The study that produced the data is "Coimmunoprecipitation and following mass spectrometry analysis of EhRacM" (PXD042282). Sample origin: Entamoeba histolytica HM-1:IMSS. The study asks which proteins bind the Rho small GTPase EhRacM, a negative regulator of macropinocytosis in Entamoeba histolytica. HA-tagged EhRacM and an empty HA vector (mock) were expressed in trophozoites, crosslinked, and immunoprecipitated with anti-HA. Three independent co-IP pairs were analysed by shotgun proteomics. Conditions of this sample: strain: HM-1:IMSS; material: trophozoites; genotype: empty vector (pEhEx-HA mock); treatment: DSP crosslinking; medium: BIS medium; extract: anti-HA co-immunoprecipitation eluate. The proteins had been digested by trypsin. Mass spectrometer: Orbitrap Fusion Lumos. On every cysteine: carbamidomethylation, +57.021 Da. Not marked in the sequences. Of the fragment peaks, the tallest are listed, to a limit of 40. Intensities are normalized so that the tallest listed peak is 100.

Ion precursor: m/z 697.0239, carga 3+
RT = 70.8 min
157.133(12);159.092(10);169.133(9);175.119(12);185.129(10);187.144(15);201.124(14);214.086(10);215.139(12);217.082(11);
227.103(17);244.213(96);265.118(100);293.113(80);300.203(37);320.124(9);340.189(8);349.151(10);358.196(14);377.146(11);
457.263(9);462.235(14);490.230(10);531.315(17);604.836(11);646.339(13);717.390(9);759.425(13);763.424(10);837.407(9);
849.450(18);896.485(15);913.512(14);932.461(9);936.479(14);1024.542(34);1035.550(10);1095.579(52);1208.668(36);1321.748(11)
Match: YEVGN(deam)GFIIAGAHLDSPSLK - 0.95
Modifications: deamidation on N5
Monoisotopic mass: 2088.0528 Da
Intensity explained: 56%
Bond coverage: 11 of 19
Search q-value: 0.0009
Protein: aspartyl aminopeptidase (EHI_021340, C4M049)
Position in protein: 67-86
Organism: Entamoeba histolytica
Measured neutral mass: 2088.050 Da
Order not shown by the fragments: Y1-E2, G4-N5, G6-F7, G11-A12, S16-K20
Peak labels:
157.133(12) (internal IA-28);159.092(10) (?);169.133(9) (?);175.119(12) (?);185.129(10) (internal IA);187.144(15) (?);201.124(14) (internal SL);214.086(10) (?);215.139(12) (?);217.082(11) (?);
227.103(17) (?);244.213(96) (?);265.118(100) (a_2);293.113(80) (b_2);300.203(37) (?);320.124(9) (internal N(deam)GF);340.189(8) (?);349.151(10) (?);358.196(14) (?);377.146(11) (internal GN(deam)GF);
457.263(9) (?);462.235(14) (?);490.230(10) (?);531.315(17) (y_5);604.836(11) (y_12^2+);646.339(13) (y_6);717.390(9) (?);759.425(13) (y_7);763.424(10) (y_15^2+);837.407(9) (?);
849.450(18) (y_17^2+);896.485(15) (y_8);913.512(14) (?);932.461(9) (?);936.479(14) (?);1024.542(34) (y_10);1035.550(10) (?);1095.579(52) (y_11);1208.668(36) (y_12);1321.748(11) (y_13)